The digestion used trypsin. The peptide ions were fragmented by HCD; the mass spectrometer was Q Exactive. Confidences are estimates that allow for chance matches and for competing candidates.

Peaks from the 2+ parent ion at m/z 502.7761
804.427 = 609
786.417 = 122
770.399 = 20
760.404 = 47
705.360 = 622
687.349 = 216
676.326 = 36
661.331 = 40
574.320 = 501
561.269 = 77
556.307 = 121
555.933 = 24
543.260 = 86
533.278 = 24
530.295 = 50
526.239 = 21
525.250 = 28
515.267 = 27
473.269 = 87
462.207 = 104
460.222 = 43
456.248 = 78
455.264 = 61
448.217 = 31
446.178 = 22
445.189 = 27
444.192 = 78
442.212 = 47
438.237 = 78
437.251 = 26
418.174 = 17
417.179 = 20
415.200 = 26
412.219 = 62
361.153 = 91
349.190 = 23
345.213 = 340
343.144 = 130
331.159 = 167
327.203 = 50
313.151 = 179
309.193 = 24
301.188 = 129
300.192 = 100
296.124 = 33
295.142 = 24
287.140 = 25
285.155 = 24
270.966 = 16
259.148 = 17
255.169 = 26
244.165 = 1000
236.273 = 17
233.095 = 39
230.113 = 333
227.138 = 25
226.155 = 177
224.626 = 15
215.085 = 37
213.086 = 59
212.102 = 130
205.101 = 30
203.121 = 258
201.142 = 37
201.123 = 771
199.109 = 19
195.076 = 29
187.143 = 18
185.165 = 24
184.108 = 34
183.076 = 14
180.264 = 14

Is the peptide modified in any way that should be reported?
No, none to report.

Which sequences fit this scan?
SIVMTQTPK
Certainty: 0.99
Runners-up: none close

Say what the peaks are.
y2	244.165
y3	345.213
y4	473.269
y5	574.320
y6	705.360
y7	804.427
b2	201.123
b3	300.192
y2-H2O	226.155
y2-NH3	227.138
y3-H2O	327.203
y4-H2O	455.264
y4-NH3	456.248
y5-H2O	556.307
y6-H2O	687.349
y7-H2O	786.417
int(TP)	199.109
int(MT-CO)	205.101
int(TQ-H2O)	212.102
int(MT-H2O)	215.085
int(TQ)	230.113
int(MT)	233.095
int(TQT-H2O)	313.151
int(TQT)	331.159
int(MTQ-H2O)	343.144
int(MTQ)	361.153
int(VMTQ)	460.222

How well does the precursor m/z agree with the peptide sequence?
Expected m/z 502.7759; deviation +0.4 ppm.

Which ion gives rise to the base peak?
Ion: y2. m/z: 244.165. Corresponds to the last 2 residues (PK), charge 1+.